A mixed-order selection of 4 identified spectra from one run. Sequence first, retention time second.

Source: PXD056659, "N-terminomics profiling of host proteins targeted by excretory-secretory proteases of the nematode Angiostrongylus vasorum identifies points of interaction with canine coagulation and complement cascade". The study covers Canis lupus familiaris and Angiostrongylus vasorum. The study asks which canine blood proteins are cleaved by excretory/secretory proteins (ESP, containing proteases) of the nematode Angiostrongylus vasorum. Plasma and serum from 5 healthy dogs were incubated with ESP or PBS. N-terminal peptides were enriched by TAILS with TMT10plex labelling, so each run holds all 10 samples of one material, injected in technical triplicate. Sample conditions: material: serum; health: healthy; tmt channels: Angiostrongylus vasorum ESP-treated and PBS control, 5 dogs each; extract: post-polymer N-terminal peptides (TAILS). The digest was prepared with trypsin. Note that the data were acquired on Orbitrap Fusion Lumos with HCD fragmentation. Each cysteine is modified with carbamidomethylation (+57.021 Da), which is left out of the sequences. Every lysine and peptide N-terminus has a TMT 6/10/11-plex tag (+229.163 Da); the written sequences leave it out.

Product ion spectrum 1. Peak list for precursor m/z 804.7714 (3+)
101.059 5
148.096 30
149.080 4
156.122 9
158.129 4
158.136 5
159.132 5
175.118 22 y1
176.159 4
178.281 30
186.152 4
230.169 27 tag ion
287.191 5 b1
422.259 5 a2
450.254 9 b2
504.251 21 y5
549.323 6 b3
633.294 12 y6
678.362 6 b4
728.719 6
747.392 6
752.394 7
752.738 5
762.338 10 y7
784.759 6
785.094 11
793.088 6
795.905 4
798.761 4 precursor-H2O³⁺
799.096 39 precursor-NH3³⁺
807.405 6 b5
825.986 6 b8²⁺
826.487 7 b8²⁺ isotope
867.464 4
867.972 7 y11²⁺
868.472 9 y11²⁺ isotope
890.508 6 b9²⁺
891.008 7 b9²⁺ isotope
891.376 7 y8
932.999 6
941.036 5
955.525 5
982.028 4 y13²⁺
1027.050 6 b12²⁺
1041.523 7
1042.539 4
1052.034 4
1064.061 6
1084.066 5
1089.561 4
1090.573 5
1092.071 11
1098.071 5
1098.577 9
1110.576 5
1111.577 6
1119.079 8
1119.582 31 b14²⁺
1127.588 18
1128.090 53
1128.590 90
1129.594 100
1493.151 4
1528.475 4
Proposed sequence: GYVEEKKEEEGSANR (firm, 99%)
Eluted at 45.6 min

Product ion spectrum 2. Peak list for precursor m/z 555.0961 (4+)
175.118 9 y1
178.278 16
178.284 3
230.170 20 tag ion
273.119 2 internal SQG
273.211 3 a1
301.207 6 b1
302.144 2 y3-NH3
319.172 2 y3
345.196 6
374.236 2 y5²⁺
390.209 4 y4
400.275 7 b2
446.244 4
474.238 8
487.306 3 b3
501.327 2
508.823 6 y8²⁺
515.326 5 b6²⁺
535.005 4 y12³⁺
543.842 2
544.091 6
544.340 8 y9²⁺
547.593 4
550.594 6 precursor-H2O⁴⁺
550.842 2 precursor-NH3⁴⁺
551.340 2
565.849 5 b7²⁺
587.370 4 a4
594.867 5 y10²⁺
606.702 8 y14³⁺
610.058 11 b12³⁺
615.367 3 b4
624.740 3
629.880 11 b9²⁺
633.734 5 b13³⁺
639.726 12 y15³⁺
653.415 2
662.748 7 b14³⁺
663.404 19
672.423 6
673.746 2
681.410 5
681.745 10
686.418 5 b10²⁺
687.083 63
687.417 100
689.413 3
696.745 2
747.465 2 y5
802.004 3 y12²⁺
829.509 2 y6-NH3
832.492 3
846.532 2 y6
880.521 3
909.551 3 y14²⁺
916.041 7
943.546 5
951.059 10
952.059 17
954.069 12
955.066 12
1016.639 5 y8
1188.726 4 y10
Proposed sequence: AVSQGKTAGLVKASGR (firm, 99%)
Eluted at 51.7 min

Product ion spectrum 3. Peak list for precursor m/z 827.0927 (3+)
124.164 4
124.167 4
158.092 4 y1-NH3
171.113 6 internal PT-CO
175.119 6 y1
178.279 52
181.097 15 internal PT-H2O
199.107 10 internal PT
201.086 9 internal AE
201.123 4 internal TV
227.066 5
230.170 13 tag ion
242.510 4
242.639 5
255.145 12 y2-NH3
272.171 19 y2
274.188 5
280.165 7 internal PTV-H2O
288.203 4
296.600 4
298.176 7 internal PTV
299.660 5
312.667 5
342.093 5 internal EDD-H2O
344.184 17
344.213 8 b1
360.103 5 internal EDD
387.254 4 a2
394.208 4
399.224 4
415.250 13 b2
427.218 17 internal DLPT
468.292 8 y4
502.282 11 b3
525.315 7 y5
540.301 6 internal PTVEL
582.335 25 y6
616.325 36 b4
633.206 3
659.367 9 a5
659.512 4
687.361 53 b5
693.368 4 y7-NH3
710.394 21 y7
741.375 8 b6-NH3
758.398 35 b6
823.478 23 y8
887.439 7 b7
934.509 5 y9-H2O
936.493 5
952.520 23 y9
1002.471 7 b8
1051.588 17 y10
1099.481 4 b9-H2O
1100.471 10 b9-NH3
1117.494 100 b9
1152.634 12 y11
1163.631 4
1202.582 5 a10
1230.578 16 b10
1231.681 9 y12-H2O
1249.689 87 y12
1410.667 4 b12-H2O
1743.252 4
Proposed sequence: NASNAAEDDLPTVELQGGPVPR (firm, 99%)
Eluted at 79.7 min

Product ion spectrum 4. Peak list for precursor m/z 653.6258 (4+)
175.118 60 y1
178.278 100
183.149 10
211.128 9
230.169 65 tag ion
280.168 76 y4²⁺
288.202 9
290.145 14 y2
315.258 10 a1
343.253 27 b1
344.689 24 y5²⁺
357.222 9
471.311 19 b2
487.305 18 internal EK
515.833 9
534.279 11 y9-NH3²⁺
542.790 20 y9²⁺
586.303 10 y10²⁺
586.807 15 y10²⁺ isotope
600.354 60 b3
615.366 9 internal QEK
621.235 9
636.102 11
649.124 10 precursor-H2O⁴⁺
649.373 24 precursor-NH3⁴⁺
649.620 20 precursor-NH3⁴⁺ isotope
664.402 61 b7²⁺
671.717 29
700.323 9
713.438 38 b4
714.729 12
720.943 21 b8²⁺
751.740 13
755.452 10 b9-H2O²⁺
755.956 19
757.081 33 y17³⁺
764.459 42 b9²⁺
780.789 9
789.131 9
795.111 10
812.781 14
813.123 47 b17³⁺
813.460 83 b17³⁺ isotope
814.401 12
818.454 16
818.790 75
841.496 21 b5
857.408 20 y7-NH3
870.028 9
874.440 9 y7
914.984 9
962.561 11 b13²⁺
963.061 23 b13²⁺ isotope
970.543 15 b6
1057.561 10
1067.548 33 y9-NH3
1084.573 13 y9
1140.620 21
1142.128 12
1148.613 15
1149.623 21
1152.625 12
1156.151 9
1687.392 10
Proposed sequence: LQELQEKLSPLGEELRDR (firm, 99%)
Eluted at 99.7 min